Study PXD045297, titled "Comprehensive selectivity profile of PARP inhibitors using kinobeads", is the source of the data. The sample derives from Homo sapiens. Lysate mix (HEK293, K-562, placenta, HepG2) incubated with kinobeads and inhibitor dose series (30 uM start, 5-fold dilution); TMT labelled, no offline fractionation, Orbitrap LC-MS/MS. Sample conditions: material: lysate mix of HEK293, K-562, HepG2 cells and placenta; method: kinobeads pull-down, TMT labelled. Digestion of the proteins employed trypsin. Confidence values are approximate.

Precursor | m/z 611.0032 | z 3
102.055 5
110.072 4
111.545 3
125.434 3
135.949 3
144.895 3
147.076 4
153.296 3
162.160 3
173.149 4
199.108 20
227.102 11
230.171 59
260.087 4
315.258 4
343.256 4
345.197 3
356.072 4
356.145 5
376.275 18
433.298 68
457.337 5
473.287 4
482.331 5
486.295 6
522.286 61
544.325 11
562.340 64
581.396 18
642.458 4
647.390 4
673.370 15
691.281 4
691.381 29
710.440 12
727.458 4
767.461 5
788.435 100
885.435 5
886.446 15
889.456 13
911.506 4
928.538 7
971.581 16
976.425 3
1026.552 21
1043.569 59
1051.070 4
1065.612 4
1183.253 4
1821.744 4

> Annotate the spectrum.
Imm-E (102.055), internal PE-CO (199.108), internal PE (227.102), tag ion (230.171), internal SGD (260.087), a1 (315.258), b1 (343.256), internal PEE (356.145), y1 (376.275), y2 (433.298), b2-NH3 (482.331), b8(2+) (522.286), y3-H2O (544.325), y3 (562.340), b3-NH3 (581.396), y4-H2O (673.370), y4 (691.381), b4-NH3 (710.440), b4 (727.458), b5-NH3 (767.461), y5 (788.435), y6-NH3 (886.446), b7-NH3 (911.506), b7 (928.538), b8-NH3 (1026.552), b8 (1043.569)

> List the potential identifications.
(tmt)-LRVEGSGDPEEGK(tmt) - 0.99

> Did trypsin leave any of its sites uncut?
Total missed: 1 (after R2).